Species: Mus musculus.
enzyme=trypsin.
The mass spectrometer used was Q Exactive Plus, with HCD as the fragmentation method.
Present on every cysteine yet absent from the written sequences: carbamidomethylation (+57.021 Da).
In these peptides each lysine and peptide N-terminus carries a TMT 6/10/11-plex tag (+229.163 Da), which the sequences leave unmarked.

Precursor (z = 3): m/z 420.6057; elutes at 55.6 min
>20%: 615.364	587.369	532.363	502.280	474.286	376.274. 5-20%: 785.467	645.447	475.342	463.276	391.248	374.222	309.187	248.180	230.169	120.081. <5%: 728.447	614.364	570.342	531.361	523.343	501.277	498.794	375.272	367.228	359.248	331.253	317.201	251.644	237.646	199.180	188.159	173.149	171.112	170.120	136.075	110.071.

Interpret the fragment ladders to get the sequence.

The precursor, m/z 420.6057 with charge state 3+, has neutral mass 1258.795 Da.

y ions: C-terminus first, starting mass water plus a proton (19.018):
y1 376.274: +357.256 = K(+229.16)
y2 475.342: +99.068 = V
y3 532.363: +57.021 = G
y4 645.447: +113.084 = L/I
Subtract the last y ion from the whole peptide (MH+): 614.36 = unidentified residues

Reading the b ions from the N-terminus, with a proton (1.007) as the start:
b1 317.201: +316.194 = S with the terminal +229.16
b2 374.222: +57.021 = G
b3 502.280: +128.058 = Q
b4 615.364: +113.084 = L/I
b5 728.447: +113.083 = L/I
b6 785.467: +57.020 = G
What remains between the final b ion and the whole peptide (MH+, less water)? 456.32 = a gap, perhaps K(+229.16) + V

Assigned peptide SGQLLGVK, theoretical mass 1258.801 Da. These steps cannot tell L from I.

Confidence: almost certain, 99%
Peak identities:
376.274 → y1
475.342 → y2
532.363 → y3
645.447 → y4
317.201 → b1
374.222 → b2
502.280 → b3
615.364 → b4
728.447 → b5
785.467 → b6
359.248 → y1-NH3
474.286 → a3
587.369 → a4
171.112 → int(LG)
230.169 → whole tag